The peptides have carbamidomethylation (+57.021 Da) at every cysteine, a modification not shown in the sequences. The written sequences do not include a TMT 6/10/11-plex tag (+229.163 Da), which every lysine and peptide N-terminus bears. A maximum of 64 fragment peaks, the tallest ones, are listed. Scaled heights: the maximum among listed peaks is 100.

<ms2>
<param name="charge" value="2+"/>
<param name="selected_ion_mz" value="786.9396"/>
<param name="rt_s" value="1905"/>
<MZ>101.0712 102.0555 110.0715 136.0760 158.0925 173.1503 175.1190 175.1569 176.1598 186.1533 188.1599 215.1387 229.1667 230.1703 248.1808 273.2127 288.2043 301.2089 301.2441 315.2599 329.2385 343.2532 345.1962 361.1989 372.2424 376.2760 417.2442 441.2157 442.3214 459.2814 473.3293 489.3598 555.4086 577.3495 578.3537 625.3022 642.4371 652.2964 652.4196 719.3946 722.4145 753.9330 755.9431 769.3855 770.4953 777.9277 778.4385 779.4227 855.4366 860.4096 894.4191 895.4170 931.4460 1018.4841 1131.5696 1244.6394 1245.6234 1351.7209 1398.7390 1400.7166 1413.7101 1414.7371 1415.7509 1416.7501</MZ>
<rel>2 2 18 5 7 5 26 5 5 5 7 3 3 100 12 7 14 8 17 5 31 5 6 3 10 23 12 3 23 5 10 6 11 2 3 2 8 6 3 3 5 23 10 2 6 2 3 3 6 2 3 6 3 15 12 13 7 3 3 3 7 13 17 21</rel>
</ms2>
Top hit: VLISAGPSSDEIR
Probability correct: 0.99
PTMs: only the fixed ones
Monoisotopic mass: 1571.8722 Da
Mass error: -4.8 ppm
Cleavages seen: 9 of 12
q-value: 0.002
Protein match: Collagen alpha-3(VI) chain (COL6A3, P12111)
Taxon: Homo sapiens
Precursor neutral mass: 1571.865 Da
Specificity: one end was not made by the enzyme
Residues the ladder does not order: P7-D10
Matched peaks: imm. E = 102.06, y1-NH3 = 158.09, y1 = 175.12, intact tag = 230.17, y2 = 288.20, a1 = 301.24, b1 = 329.24, y3 = 417.24, b2 = 442.32, b3 = 555.41, b4 = 642.44, b6 = 770.50, precursor-H2O++ = 777.93, precursor-NH3++ = 778.44, y8 = 860.41, y9 = 931.45, y10 = 1018.48, y11 = 1131.57, y12 = 1244.64

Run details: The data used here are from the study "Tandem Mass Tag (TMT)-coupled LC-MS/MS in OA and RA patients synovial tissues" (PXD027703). The origin of the sample is Homo sapiens. Experimental condition: run type: fraction series; material: synovial tissue; mixed groups: rheumatoid arthritis pools and osteoarthritis pools; extract: high pH reversed-phase peptide fraction. Enzymatic digestion was performed using trypsin. Data were collected with HCD fragmentation on Q Exactive.